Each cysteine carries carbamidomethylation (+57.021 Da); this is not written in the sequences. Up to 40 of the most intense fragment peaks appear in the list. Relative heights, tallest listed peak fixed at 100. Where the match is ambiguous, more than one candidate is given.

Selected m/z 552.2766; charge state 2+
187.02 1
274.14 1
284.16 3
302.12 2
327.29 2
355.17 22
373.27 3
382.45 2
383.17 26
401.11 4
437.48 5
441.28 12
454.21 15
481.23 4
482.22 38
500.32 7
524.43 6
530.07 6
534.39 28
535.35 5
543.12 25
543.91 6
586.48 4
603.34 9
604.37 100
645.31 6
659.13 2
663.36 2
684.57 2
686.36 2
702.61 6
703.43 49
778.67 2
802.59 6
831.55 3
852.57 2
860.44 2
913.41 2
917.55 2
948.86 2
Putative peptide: EGDVVYNTAK[+8.0142]
Confidence: high, 99%
Lower-ranked matches: none
Formula: C41[13C]6H74N10[15N]2O18
Mass error: +0.0 ppm
Share of listed intensity explained: 70%
Bonds covered: 6 of 9
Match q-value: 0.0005
Precursor neutral mass: 1102.539 Da
Assigned peaks: 274.14 a3; 284.16 b3-H2O; 302.12 b3; 327.29 y3; 373.27 a4; 383.17 b4-H2O; 401.11 b4; 441.28 y4; 482.22 b5-H2O; 500.32 b5; 543.12 parent-H2O++; 586.48 y5-H2O; 604.37 y5; 645.31 b6-H2O; 663.36 b6; 686.36 y6-NH3; 703.43 y6; 802.59 y7; 860.44 b8-H2O; 917.55 y8

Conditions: Species sampled: Staphylococcus aureus subsp. aureus str. Newman. Recorded for this sample: strain: Newman; material: cells; medium: chemically defined medium without methionine; treatment: methionine addition after methionine deprivation; dose: 10 mM methionine. Protease used: trypsin. Fragment masses are of low resolution, good to about 0.5 m/z.